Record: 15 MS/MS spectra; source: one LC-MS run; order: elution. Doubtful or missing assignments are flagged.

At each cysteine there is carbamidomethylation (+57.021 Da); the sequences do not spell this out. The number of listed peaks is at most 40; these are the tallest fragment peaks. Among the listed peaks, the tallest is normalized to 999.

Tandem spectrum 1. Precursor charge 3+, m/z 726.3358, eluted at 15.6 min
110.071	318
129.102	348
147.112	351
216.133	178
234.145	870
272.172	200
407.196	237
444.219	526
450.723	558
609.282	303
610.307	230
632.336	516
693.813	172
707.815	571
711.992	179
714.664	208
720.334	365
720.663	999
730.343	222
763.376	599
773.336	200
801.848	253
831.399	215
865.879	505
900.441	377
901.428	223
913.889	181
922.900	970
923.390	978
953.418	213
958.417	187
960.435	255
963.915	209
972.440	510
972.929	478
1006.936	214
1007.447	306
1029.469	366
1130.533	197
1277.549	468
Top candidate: RATDQGTTESTEHMGQNVSK (confidence 99%)
What each peak is: 147.11: y1, 234.15: y2, 632.34: y6, 763.38: y7, 900.44: y8, 450.72: y8^2, 1029.47: y9, 1130.53: y10, 609.28: y11^2, 444.22: b4, 730.34: b7, 831.40: b8, 960.44: b9, 1277.55: b12, 707.82: b13^2, 773.34: b14^2, 801.85: b15^2, 865.88: b16^2, 922.90: b17^2, 972.44: b18^2, 129.10: y1-H2O, 216.13: y2-H2O, 407.20: b8-H2O^2, 913.89: b17-H2O^2, 963.92: b18-NH3^2, 1006.94: b19-H2O^2, 1007.45: b19-NH3^2, 720.33: prec-H2O^3, 720.66: prec-NH3^3, 110.07: imm. H

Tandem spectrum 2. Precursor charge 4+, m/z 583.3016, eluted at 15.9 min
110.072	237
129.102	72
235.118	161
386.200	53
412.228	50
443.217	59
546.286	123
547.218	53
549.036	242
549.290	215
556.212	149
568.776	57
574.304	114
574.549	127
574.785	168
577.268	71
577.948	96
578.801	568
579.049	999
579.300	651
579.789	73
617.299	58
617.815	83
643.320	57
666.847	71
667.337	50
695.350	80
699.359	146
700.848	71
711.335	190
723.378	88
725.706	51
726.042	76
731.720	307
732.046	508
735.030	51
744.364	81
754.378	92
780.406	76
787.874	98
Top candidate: HPGLTQHNIVHTGDKPYKCK (confidence 90%)
What each peak is: 695.35: y5, 412.23: y6^2, 617.30: y10^2, 666.85: y11^2, 723.38: y12^2, 780.41: y13^2, 699.36: y18^3, 731.72: y19^3, 549.04: y19^4, 235.12: b2, 386.20: b7^2, 443.22: b8^2, 549.29: b10^2, 617.82: b11^2, 754.38: b14^2, 129.10: y1-H2O, 578.80: prec-H2O^4, 579.05: prec-NH3^4, 110.07: imm. H, 579.30: prec-NH3^4 13C

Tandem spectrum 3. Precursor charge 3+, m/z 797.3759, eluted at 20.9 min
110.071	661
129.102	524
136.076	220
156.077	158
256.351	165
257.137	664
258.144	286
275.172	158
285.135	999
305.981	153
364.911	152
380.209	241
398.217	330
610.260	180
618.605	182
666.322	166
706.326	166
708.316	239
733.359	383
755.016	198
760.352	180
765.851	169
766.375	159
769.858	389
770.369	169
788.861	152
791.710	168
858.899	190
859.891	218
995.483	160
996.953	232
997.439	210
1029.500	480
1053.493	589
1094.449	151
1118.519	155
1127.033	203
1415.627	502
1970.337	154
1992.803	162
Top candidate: HFITSSSSKPCEPEEHYVQK (confidence 90%)
What each peak is: 275.17: y2, 1029.50: y8, 1415.63: y11, 708.32: y11^2, 996.95: y17^2, 1053.49: y18^2, 1127.03: y19^2, 285.14: b2, 398.22: b3, 129.10: y1-H2O, 258.14: y2-NH3, 1118.52: y19-NH3^2, 380.21: b3-H2O, 257.14: a2, 110.07: imm. H, 136.08: imm. Y

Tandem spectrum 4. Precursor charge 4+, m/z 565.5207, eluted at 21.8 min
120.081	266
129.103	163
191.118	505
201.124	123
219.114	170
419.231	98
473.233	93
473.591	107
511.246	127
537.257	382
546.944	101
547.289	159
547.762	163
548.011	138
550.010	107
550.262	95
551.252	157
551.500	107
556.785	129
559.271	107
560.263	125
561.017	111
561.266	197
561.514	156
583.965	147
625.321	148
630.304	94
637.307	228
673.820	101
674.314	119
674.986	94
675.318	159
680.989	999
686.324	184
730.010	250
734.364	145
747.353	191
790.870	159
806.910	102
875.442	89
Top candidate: AFMCHSYLANHTRIHSGEK (confidence 90%)
What each peak is: 625.32: y11^2, 806.91: y14^2, 875.44: y15^2, 583.97: y15^3, 637.31: y16^3, 680.99: y17^3, 730.01: y18^3, 547.76: y18^4, 219.11: b2, 129.10: y1-H2O, 191.12: a2, 561.02: prec-H2O^4, 561.27: prec-NH3^4, 120.08: imm. F, 548.01: y18^4 13C, 561.51: prec-NH3^4 13C

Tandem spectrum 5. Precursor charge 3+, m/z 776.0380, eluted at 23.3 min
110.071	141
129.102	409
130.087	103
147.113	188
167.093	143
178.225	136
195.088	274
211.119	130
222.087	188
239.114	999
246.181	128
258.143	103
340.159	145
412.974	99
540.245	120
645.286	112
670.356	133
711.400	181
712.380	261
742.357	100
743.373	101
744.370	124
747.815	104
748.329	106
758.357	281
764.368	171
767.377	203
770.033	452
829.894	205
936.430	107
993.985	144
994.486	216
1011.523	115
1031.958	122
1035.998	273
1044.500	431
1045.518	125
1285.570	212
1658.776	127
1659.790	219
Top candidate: THTAEKPYICNDCGKGFTVK (confidence 90%)
What each peak is: 147.11: y1, 246.18: y2, 1285.57: y11, 1658.78: y14, 829.89: y14^2, 993.99: y17^2, 1044.50: y18^2, 742.36: y19^3, 239.11: b2, 340.16: b3, 540.25: b5, 129.10: y1-H2O, 130.09: y1-NH3, 1036.00: y18-NH3^2, 1031.96: b18-H2O^2, 211.12: a2, 770.03: prec-H2O^3, 258.14: int EK, 110.07: imm. H, 994.49: y17^2 13C, 1659.79: y14 13C

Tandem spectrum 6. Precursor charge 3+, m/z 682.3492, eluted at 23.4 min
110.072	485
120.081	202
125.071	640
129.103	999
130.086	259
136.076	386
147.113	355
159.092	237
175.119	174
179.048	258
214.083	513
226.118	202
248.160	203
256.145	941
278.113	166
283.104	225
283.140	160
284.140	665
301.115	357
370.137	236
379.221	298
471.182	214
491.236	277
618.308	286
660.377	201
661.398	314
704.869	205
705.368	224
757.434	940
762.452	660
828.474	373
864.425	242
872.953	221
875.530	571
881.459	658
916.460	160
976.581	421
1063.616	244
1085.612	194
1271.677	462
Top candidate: PWPQGAHGEGSLAPSQAKAR (confidence 90%)
What each peak is: 175.12: y1, 660.38: y6, 757.43: y7, 379.22: y7^2, 828.47: y8, 1085.61: y11, 1271.68: y13, 704.87: y14^2, 881.46: y18^2, 284.14: b2, 872.95: y18-NH3^2, 491.24: b4-H2O, 256.15: a2, 226.12: int PQ, 283.14: int PQG, 110.07: imm. H, 159.09: imm. W, 705.37: y14^2 13C

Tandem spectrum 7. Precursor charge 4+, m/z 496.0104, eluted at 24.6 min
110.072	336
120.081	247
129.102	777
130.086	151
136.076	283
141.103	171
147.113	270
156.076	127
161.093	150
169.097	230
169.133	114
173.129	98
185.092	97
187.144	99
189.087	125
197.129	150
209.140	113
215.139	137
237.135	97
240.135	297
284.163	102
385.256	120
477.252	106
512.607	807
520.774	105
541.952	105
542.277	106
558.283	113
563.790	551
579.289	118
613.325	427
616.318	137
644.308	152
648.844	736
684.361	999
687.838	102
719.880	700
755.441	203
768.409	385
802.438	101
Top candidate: GSLTSPAAAVSNHGERSLAR (confidence 90%)
What each peak is: 563.79: y10^2, 613.33: y11^2, 648.84: y12^2, 684.36: y13^2, 719.88: y14^2, 768.41: y15^2, 512.61: y15^3, 240.14: b3-H2O, 141.10: int PA-CO, 161.09: int TS-CO, 169.10: int PA, 185.09: int SP, 187.14: int LT-CO, 189.09: int TS, 197.13: int LT-H2O, 215.14: int LT, 110.07: imm. H

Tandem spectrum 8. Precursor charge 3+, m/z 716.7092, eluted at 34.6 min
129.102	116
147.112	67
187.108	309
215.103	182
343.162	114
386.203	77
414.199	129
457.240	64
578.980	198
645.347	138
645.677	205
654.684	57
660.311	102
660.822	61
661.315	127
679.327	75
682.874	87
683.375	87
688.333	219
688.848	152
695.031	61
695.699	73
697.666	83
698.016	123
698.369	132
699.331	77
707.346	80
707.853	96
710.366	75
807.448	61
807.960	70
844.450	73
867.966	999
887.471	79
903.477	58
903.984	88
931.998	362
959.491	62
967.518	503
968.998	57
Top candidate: DVAGAPMVSSRTLGLHFHPR (confidence 60%)
What each peak is: 867.97: y15^2, 903.48: y16^2, 932.00: y17^2, 967.52: y18^2, 645.35: y18^3, 215.10: b2, 343.16: b4, 414.20: b5, 187.11: a2, 386.20: a5, 645.68: y18^3 13C, 903.98: y16^2 13C

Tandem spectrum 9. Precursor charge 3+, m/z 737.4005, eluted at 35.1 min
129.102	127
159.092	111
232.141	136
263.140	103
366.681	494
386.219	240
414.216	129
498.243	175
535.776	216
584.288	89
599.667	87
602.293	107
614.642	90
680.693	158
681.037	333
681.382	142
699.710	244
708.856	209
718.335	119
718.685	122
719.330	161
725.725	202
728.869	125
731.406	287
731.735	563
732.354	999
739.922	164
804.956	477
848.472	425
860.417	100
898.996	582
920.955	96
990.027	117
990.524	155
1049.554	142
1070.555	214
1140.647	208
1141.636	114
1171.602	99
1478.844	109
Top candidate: LGGWTSPLKVTPLQPHHEGR (confidence 90%)
What each peak is: 232.14: y2, 498.24: y4, 732.35: y6, 366.68: y6^2, 860.42: y7, 1070.56: y9, 535.78: y9^2, 1171.60: y10, 804.96: y14^2, 848.47: y15^2, 899.00: y16^2, 699.71: y19^3, 414.22: b4, 602.29: b6, 1140.65: b11, 1478.84: b14, 739.92: b14^2, 990.03: b18^2, 584.29: b6-H2O, 386.22: a4, 731.41: prec-H2O^3, 159.09: imm. W, 731.74: prec-H2O^3 13C, 990.52: b18^2 13C

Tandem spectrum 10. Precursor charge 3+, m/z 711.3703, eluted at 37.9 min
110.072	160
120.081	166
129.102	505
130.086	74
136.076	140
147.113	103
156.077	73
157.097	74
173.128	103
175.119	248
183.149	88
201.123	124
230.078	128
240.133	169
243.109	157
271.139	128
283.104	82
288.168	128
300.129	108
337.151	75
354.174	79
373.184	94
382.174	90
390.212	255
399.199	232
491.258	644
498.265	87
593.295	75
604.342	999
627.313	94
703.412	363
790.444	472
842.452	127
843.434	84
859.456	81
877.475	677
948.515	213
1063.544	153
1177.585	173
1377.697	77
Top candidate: VGNQVEKSINDASSVLTSQR (confidence 99%)
What each peak is: 175.12: y1, 390.21: y3, 491.26: y4, 604.34: y5, 703.41: y6, 790.44: y7, 877.48: y8, 948.52: y9, 1063.54: y10, 1177.59: y11, 1377.70: y13, 157.10: b2, 271.14: b3, 399.20: b4, 498.27: b5, 627.31: b6, 373.18: y3-NH3, 859.46: y8-H2O, 382.17: b4-NH3, 129.10: a2, 173.13: int SI-CO, 201.12: int SI, 230.08: int ND, 243.11: int NQ, 300.13: int GNQ

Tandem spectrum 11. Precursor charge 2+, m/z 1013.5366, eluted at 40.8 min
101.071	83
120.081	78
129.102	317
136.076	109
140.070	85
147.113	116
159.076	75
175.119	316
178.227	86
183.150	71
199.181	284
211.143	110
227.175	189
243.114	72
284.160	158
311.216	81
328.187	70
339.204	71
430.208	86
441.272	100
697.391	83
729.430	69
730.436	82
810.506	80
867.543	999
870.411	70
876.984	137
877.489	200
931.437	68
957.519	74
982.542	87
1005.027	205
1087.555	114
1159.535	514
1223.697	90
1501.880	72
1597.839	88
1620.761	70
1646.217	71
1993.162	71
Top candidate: ASDRSNATQLDGPAGALLLR (confidence 90%)
What each peak is: 175.12: y1, 810.51: y8, 867.54: y9, 1223.70: y12, 876.98: y17^2, 159.08: b2, 430.21: b4, 931.44: b9, 1159.54: b11, 1005.03: prec-NH3^2, 199.18: int LL-CO, 227.18: int LL, 101.07: imm. Q, 877.49: y17^2 13C

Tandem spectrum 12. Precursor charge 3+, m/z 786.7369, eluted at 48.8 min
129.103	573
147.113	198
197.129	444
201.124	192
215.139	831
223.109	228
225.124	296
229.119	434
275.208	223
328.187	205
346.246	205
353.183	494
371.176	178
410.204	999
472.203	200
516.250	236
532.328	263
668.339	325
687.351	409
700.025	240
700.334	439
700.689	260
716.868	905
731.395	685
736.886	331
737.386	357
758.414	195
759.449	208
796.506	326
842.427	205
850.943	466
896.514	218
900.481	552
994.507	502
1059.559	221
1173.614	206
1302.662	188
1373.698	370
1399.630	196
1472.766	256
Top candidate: ELQGMVEVVAENYHNIWAKK (confidence 99%)
What each peak is: 147.11: y1, 275.21: y2, 346.25: y3, 532.33: y4, 759.45: y6, 896.51: y7, 1173.61: y9, 1302.66: y10, 1373.70: y11, 687.35: y11^2, 1472.77: y12, 736.89: y12^2, 850.94: y14^2, 900.48: y15^2, 994.51: y17^2, 129.10: y1-H2O, 842.43: y14-NH3^2, 225.12: b2-H2O, 353.18: b3-H2O, 410.20: b4-H2O, 215.14: a2, 201.12: int VE-CO, 229.12: int VE, 328.19: int VEV, 737.39: y12^2 13C

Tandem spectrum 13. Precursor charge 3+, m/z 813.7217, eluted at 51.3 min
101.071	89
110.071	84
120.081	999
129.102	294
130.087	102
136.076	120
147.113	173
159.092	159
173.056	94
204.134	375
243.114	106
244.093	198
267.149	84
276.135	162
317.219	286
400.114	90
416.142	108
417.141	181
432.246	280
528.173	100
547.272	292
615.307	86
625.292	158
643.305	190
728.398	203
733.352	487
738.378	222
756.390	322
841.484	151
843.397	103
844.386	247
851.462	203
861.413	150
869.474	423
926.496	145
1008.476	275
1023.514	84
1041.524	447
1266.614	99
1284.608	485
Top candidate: EEVREILGDQDFFQWDDLGK (confidence 99%)
What each peak is: 147.11: y1, 204.13: y2, 317.22: y3, 432.25: y4, 547.27: y5, 733.35: y6, 861.41: y7, 1008.48: y8, 643.31: b5, 756.39: b6, 869.47: b7, 926.50: b8, 1041.52: b9, 1284.61: b11, 129.10: y1-H2O, 130.09: y1-NH3, 843.40: y7-H2O, 844.39: y7-NH3, 625.29: b5-H2O, 738.38: b6-H2O, 851.46: b7-H2O, 1023.51: b9-H2O, 615.31: a5, 728.40: a6, 841.48: a7, 173.06: int GD, 244.09: int DQ, 276.14: int FQ, 416.14: int GDQD, 417.14: int WDD, 101.07: imm. Q, 120.08: imm. F, 159.09: imm. W

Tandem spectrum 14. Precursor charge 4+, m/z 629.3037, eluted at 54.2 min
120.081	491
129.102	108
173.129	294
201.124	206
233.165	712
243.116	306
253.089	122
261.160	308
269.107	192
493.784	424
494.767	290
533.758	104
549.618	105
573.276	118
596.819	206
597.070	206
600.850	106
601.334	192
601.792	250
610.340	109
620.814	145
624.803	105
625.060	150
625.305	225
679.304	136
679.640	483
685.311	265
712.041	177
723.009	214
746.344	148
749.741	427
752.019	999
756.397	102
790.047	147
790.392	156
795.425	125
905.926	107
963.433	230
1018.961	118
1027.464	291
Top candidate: FLSIQDEFCHFLQMTGQKER (confidence 90%)
What each peak is: 905.93: y14^2, 963.43: y15^2, 1027.46: y16^2, 685.31: y16^3, 723.01: y17^3, 752.02: y18^3, 261.16: b2, 1018.96: y16-NH3^2, 233.17: a2, 624.80: prec-H2O^4, 120.08: imm. F, 625.06: prec-H2O^4 13C, 625.31: prec-H2O^4 13C2

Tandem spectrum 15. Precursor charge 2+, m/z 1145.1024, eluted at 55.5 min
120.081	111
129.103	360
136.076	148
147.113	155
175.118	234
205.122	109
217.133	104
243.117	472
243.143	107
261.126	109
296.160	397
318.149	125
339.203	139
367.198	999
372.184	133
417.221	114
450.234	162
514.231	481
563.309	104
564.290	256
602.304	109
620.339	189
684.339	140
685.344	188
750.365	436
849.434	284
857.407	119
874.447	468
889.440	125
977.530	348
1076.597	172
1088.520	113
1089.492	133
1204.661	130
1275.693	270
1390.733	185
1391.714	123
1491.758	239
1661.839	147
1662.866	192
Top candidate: QLAAMLGLTDAQVKVWFQNR (confidence 90%)
What each peak is: 175.12: y1, 417.22: y3, 564.29: y4, 750.37: y5, 849.43: y6, 977.53: y7, 1076.60: y8, 1204.66: y9, 1275.69: y10, 1390.73: y11, 1491.76: y12, 296.16: b3-NH3, 367.20: b4-NH3, 120.08: imm. F

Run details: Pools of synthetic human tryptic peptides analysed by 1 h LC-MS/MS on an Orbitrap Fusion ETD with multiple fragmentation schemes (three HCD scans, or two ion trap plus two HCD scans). Conditions of this sample: run type: standard. Precursors were fragmented using HCD. Source: synthetic peptides.